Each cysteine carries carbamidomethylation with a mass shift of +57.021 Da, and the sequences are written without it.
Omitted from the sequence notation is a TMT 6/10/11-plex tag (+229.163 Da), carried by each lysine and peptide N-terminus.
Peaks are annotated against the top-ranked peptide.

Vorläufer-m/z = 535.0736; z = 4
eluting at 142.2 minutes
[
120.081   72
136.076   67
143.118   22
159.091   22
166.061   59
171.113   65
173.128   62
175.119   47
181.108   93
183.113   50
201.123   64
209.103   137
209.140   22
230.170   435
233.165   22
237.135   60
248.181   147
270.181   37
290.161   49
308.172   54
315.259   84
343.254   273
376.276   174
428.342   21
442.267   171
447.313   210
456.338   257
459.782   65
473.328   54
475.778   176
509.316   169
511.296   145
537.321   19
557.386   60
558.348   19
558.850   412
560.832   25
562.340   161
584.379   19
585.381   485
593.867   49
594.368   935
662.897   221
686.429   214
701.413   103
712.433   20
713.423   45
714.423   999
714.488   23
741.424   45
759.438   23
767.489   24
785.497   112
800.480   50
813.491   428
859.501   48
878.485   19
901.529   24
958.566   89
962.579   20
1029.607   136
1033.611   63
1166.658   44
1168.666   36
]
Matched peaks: 376.28: y(1), 447.31: y(2), 562.34: y(3), 459.78: y(6)^2, 509.32: y(7)^2, 558.85: y(8)^2, 594.37: y(9)^2, 662.90: y(10)^2, 442.27: y(10)^3, 712.43: y(11)^2, 343.25: b(1), 456.34: b(2), 585.38: b(3), 714.42: b(4), 813.49: b(5), 475.78: b(6)^2, 511.30: b(7)^2, 560.83: b(8)^2, 701.41: y(4)-NH3, 800.48: y(5)-NH3, 901.53: y(6)-NH3, 315.26: a(1), 428.34: a(2), 557.39: a(3), 686.43: a(4), 785.50: a(5), 143.12: internal AV-CO, 171.11: internal AV, 173.13: internal VT-CO, 181.11: internal HA-CO, 183.11: internal VT-H2O, 201.12: internal VT, 209.10: internal HA, 209.14: internal VH-CO, 237.14: internal VH, 270.18: internal AVV, 308.17: internal VHA, 230.17: cleaved tag
Sequence: LIEEVHAVVTVRDAK
Probability: 99%
Calculated monoisotopic mass: 2136.2672 Da
Precursor mass error: -0.9 ppm
Backbone bonds with an ion: 12 of 14
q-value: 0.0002
From protein: AP-2 complex subunit sigma (AP2S1, P53680)
Residues: 31-45
Stretches of unproven order: T10-R12

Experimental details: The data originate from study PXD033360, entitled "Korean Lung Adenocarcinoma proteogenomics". The sample under study is from Homo sapiens. Recorded for this sample: material: lung tissue; clinical group: never-smoker lung adenocarcinoma without EGFR or ALK alteration; extract: tryptic peptides, high-pH reversed-phase fraction, global proteome; fraction: 24. Enzyme used for proteolysis: trypsin. Note that the data were acquired on Q Exactive with HCD fragmentation.